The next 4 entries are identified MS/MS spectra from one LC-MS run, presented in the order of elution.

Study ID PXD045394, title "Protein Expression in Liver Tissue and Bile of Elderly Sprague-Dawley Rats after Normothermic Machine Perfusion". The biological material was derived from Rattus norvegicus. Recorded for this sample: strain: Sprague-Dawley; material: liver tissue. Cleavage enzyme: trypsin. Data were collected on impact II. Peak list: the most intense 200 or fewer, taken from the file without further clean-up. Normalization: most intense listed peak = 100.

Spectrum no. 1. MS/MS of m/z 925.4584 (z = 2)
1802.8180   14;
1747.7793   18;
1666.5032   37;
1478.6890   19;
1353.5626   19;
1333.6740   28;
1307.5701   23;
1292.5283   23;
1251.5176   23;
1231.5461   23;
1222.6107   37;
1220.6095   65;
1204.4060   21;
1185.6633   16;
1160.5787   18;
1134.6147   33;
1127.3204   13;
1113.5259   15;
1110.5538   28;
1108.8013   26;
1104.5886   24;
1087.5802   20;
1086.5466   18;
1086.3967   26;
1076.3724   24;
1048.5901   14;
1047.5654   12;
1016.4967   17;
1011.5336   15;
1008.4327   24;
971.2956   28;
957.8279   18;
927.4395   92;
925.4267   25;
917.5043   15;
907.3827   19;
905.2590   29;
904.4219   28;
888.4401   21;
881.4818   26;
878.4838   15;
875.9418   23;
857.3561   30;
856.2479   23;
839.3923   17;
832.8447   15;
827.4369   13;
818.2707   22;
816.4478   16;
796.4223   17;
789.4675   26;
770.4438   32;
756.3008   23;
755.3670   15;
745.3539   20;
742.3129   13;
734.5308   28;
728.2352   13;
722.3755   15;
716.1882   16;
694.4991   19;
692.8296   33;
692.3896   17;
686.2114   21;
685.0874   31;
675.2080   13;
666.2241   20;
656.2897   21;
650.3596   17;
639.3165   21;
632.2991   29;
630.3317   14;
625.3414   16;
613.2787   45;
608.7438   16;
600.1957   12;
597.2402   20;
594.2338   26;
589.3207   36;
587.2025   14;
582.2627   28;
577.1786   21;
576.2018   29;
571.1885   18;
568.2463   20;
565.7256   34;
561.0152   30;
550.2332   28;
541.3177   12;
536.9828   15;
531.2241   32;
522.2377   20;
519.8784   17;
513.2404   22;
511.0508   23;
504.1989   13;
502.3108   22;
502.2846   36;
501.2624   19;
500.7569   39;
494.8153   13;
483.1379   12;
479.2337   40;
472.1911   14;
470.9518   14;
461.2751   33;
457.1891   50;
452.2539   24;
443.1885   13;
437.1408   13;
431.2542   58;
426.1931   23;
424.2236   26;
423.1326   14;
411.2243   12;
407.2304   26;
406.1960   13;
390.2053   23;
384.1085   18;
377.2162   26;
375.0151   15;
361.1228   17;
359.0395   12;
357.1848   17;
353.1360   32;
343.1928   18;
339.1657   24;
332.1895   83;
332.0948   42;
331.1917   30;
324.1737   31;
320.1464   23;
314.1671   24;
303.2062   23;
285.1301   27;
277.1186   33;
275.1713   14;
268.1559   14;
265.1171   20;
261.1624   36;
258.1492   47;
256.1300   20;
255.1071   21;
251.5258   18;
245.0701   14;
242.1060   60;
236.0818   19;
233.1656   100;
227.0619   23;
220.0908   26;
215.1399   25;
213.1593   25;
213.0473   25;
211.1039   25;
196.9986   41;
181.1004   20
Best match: VSSDQLSSENLTSAVGQK, high
Ion assignments:
275.1713: y2
332.1895: y3
431.2542: y4
502.2846: y5
589.3207: y6
917.5043: y9
1220.6095: y12
1333.6740: y13
722.3755: y14-H2O^2
256.1300: b3-H2O
613.2787: b6-NH3

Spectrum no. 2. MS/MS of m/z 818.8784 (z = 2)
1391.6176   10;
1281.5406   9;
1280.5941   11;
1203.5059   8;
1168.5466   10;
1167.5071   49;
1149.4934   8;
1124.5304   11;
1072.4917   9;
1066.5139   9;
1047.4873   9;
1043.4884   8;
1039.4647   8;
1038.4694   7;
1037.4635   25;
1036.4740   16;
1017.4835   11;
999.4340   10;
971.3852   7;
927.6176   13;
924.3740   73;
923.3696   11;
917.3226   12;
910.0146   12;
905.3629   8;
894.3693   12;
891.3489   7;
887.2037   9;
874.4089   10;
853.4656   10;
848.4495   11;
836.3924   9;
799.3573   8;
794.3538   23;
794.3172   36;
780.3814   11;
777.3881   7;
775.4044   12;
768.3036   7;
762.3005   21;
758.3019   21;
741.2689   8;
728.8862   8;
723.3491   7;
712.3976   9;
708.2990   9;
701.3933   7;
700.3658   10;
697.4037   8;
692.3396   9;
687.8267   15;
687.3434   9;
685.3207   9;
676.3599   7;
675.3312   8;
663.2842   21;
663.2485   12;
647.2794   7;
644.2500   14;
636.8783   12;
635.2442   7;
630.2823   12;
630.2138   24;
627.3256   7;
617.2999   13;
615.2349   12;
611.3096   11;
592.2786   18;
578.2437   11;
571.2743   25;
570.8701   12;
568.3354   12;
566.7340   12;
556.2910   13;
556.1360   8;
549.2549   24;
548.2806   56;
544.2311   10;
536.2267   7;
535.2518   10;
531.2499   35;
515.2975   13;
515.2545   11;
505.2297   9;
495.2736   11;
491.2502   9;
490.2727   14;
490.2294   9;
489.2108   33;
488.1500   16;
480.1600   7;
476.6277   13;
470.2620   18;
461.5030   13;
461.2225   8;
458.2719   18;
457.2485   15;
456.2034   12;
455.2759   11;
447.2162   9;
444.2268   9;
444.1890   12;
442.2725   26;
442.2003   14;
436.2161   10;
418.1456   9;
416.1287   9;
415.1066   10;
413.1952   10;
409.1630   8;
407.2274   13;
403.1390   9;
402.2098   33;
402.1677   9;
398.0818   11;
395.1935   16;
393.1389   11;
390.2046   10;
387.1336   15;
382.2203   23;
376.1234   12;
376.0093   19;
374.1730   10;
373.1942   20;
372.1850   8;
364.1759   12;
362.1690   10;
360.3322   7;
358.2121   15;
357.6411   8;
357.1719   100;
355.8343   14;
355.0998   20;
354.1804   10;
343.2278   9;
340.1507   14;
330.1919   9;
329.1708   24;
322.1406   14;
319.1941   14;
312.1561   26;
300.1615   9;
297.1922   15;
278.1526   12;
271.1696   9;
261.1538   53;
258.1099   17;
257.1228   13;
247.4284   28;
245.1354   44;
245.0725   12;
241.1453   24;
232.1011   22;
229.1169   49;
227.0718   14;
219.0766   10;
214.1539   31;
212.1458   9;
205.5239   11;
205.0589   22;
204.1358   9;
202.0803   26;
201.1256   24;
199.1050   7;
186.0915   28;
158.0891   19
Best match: IDQLMIEMDGTENK, very high
Ion assignments:
261.1538: y2
390.2046: y3
491.2502: y4
663.2842: y6
923.3696: y8
1036.4740: y9
1167.5071: y10
1280.5941: y11
229.1169: b2
357.1719: b3
470.2620: b4
372.1850: y3-H2O
531.2499: y5-NH3
905.3629: y8-H2O
1149.4934: y10-H2O
1391.6176: y12-NH3
340.1507: b3-NH3
201.1256: a2
374.1730: internal MIE

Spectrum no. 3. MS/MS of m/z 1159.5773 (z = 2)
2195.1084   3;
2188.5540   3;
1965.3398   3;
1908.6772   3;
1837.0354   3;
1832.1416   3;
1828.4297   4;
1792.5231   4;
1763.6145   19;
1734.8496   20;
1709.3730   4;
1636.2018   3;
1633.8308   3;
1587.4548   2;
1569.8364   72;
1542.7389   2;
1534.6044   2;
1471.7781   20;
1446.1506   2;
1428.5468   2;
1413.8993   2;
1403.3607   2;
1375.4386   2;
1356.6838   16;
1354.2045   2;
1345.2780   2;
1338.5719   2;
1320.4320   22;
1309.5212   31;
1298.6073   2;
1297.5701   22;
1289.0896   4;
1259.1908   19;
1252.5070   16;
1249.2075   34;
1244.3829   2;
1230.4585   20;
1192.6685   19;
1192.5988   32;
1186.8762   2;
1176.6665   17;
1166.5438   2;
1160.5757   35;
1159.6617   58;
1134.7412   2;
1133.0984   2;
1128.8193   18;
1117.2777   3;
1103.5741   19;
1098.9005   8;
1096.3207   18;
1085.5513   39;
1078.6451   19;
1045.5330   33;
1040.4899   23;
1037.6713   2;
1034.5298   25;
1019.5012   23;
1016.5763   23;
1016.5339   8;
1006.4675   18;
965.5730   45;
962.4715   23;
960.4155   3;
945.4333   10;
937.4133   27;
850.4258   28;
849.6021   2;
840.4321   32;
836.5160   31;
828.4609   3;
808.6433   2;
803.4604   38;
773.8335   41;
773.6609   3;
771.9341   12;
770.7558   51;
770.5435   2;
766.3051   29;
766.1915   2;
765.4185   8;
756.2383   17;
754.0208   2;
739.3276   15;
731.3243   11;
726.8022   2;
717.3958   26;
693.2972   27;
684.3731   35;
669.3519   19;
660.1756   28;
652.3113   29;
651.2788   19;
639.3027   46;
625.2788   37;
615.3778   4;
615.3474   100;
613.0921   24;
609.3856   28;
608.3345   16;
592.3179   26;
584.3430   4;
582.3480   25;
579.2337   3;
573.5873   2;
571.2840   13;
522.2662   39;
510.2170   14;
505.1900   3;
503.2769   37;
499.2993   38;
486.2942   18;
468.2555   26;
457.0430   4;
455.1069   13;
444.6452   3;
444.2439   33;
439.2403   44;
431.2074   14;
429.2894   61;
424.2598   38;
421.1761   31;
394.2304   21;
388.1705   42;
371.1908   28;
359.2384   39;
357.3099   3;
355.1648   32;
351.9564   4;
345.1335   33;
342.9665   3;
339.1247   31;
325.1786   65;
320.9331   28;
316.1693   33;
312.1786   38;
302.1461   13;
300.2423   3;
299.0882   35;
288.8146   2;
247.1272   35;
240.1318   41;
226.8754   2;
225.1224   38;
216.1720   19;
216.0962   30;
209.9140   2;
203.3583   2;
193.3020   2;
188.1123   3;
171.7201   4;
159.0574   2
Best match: SQIQEYVDYNGGAGVQHIALR, high
Ion assignments:
359.2384: y3
609.3856: y5
836.5160: y7
1192.6685: y12
1569.8364: y15
216.0962: b2
1297.5701: b11
439.2403: b4-H2O
731.3243: b6-H2O
945.4333: b8-H2O

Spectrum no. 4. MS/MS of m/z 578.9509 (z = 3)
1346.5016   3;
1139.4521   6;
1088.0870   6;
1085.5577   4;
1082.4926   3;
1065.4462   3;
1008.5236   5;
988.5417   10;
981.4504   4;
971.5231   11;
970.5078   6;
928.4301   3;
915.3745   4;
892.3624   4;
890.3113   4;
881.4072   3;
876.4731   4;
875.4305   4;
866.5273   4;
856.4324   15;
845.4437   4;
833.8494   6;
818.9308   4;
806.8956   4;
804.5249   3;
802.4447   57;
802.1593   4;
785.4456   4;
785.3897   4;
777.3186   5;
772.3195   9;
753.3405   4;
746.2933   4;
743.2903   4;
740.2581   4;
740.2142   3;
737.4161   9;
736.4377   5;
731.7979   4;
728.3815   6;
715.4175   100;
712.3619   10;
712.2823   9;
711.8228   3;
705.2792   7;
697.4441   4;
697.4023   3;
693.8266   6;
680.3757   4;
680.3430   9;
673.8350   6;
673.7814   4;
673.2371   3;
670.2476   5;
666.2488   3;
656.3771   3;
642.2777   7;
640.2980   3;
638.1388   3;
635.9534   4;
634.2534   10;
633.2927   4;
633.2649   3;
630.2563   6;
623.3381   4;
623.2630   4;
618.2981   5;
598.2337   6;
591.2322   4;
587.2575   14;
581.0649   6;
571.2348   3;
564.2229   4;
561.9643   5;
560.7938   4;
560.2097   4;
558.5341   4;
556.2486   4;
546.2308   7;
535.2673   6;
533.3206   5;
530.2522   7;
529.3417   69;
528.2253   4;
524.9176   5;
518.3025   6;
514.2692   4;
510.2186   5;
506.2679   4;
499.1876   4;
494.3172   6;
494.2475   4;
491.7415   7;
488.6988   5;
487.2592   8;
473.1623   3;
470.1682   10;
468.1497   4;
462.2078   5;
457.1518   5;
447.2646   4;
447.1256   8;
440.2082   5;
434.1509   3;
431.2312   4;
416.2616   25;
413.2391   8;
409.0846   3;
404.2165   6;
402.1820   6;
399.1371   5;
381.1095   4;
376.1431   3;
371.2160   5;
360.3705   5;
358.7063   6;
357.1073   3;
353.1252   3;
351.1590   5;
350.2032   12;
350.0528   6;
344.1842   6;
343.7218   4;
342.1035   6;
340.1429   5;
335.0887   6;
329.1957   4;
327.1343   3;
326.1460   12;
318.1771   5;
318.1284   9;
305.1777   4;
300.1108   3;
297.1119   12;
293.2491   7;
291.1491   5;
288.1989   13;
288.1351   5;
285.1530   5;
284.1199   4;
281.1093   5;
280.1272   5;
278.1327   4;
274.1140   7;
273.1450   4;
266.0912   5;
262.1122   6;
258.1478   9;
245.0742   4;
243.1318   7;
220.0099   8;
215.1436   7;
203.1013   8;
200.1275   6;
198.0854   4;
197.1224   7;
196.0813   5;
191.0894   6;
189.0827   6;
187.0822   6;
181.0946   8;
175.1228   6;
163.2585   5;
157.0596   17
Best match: STELDSNWSWLQLR, very high
Ion assignments:
288.1989: y2
416.2616: y3
529.3417: y4
715.4175: y5
802.4447: y6
988.5417: y7
189.0827: b2
318.1284: b3
546.2308: b5
633.2649: b6
970.5078: y7-H2O
971.5231: y7-NH3
1085.5577: y8-NH3
300.1108: b3-H2O
528.2253: b5-H2O
915.3745: b8-H2O